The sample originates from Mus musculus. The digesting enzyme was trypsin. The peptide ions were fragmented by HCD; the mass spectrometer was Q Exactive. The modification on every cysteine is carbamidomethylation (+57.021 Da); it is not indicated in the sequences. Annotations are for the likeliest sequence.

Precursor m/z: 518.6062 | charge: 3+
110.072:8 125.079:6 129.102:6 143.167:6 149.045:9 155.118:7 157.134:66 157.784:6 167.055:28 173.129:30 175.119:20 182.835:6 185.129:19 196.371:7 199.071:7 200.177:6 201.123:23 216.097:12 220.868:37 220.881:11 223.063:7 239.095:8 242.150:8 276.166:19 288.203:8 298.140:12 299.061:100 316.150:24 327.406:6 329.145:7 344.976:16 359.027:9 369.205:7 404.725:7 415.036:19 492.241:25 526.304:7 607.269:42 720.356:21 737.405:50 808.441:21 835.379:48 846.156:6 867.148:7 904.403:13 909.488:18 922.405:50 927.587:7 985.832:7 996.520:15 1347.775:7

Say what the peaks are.
110.07: immonium H | 157.13: a2 | 175.12: y1 | 185.13: b2 | 242.15: b3 | 288.20: y2 | 369.21: y6(2+) | 404.73: y7(2+) | 526.30: y4 | 737.41: y6 | 808.44: y7 | 909.49: y8 | 996.52: y9

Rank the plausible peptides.
1. ALGTNTSTAPNHTLR, probability 99%